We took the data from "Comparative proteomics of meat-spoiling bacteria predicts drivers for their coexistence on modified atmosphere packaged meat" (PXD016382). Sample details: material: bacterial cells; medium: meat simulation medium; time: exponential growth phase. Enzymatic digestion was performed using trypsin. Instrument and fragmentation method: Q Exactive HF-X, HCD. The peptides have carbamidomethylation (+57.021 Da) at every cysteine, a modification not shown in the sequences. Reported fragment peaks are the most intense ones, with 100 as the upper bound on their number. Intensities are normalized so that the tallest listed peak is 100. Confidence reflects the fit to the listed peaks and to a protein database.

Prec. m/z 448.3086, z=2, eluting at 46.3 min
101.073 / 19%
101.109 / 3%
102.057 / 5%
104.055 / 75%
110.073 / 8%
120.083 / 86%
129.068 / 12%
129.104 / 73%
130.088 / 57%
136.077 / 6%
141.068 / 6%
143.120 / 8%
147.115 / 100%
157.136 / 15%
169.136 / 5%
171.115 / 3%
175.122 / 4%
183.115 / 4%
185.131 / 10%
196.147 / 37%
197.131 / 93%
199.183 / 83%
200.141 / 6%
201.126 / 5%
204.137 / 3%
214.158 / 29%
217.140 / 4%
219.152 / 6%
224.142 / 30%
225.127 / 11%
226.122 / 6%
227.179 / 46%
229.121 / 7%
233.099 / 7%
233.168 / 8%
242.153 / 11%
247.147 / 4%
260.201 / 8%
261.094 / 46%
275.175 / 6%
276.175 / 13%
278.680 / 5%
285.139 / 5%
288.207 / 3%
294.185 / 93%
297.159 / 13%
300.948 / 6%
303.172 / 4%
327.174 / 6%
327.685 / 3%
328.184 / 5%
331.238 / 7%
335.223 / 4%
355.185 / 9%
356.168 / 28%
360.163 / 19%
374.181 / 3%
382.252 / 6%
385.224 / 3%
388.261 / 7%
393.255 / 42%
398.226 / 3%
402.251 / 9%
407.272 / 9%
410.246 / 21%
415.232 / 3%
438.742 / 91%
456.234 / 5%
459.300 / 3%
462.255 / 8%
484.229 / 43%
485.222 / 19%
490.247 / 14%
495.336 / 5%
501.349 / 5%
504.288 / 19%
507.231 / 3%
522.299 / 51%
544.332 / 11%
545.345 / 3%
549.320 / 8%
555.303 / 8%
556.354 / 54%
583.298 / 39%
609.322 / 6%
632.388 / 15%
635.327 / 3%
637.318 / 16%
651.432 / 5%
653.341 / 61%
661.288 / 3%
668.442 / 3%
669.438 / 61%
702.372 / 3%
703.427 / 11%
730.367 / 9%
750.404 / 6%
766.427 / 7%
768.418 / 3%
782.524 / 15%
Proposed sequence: IILPQAIK, very high, 99%
Modifications: none
Elemental formula: C43H78N10O10
Cleavages seen: 7 of 7
Neutral mass: 894.603 Da
Residues the ladder does not order: none
Ions assigned: 101.073 (immonium Q) | 101.109 (immonium K) | 129.104 (y1-18) | 130.088 (y1-17) | 147.115 (y1) | 199.183 (a2) | 227.179 (b2) | 260.201 (y2) | 278.680 (y5^2) | 297.159 (int(PQA)) | 331.238 (y3) | 335.223 (y6^2) | 410.246 (int(LPQA)) | 459.300 (y4) | 556.354 (y5) | 669.438 (y6) | 782.524 (y7)